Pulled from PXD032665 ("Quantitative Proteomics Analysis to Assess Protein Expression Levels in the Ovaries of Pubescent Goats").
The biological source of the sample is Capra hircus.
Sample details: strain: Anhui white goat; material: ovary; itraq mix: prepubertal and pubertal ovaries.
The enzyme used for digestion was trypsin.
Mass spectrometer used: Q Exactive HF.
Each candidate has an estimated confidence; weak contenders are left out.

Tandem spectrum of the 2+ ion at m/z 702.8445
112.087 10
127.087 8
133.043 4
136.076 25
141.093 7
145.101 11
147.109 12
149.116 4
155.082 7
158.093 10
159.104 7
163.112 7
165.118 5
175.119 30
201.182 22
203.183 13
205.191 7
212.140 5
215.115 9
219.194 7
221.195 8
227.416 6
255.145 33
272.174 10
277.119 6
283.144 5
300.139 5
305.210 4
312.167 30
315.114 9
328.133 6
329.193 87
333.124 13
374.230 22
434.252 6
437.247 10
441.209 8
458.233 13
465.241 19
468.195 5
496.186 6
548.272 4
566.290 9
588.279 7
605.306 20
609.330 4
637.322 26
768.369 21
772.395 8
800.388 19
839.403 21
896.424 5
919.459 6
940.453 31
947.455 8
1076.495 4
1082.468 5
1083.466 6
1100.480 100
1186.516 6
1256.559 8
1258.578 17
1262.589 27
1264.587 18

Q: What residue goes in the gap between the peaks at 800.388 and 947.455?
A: The gap equals 147.067 and corresponds to phenylalanine (F), which has a residue mass of 147.068.

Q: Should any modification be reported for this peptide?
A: Yes, it is modified: an iTRAQ 8-plex tag on the N-terminus and carbamidomethylation on C1.

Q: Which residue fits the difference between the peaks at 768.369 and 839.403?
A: Peak-to-peak difference 71.034; matches alanine (A), residue mass 71.037.

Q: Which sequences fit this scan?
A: [iTRAQ8plex]-C[Carbamidomethyl]TAYFEGPR (confidence 99%)

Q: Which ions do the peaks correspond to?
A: 329.193 y3, 255.145 y2-NH3, 940.453 y8, 175.119 y1, 312.167 y3-NH3, 637.322 b3, 136.076 immonium Y, 839.403 y7, 768.369 y6, 605.306 y5, 465.241 b1, 800.388 b4, 458.233 y4, 158.093 y1-NH3, 437.247 a1, 112.087 immonium R-NH3, 272.174 y2, 566.290 b2, 947.455 b5, 127.087 internal-GP-CO, 772.395 a4, 441.209 y4-NH3, 588.279 y5-NH3, 155.082 internal-GP, 919.459 a5, 277.119 internal-FE, 133.043 immonium C(cam), 548.272 b2-H2O, 1076.495 b6, 609.330 a3, 305.210 cleaved tag

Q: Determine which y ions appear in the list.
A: y1, y2, y3, y4, y5, y6, y7 and y8.